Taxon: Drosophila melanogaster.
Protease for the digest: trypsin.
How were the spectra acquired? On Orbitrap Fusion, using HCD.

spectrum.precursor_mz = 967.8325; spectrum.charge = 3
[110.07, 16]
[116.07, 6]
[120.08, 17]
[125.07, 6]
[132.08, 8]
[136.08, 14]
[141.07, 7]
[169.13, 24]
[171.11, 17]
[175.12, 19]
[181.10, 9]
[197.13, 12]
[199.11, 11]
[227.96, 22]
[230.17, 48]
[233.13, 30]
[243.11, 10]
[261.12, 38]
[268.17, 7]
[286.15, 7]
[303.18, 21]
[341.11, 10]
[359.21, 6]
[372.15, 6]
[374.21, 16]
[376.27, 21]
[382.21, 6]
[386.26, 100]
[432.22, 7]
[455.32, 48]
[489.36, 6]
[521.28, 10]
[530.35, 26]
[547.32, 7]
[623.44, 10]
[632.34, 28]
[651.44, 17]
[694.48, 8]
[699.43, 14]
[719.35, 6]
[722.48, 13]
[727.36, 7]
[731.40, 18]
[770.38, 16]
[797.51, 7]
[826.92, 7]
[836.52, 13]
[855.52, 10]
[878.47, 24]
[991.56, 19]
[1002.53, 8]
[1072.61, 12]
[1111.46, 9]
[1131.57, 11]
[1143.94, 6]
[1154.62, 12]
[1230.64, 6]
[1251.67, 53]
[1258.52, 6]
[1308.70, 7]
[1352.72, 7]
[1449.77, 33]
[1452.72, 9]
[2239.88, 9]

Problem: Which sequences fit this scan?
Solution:
1) PK[TMT6plex]PVANQEDEDPTPYLFVSLEQR, near certain, 99%

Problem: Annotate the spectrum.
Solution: [(120.08, "imm F"), (136.08, "imm Y"), (175.12, "y(1)"), (230.17, "tag ion"), (268.17, "int(PVA)"), (286.15, "y(2)-NH3"), (303.18, "y(2)"), (372.15, "int(NQE)"), (374.21, "int(PYL)"), (382.21, "int(PVAN)"), (432.22, "y(3)"), (455.32, "b(2)"), (521.28, "int(PYLF)"), (547.32, "b(8) 2+"), (623.44, "a(4)"), (632.34, "y(5)"), (651.44, "b(4)"), (694.48, "a(5)"), (722.48, "b(5)"), (731.40, "y(6)"), (836.52, "b(6)"), (878.47, "y(7)"), (991.56, "y(8)"), (1154.62, "y(9)"), (1251.67, "y(10)"), (1352.72, "y(11)"), (1449.77, "y(12)"), (1452.72, "b(11)")]

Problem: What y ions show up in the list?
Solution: y1, y2, y3, y5, y6, y7, y8, y9, y10, y11 and y12.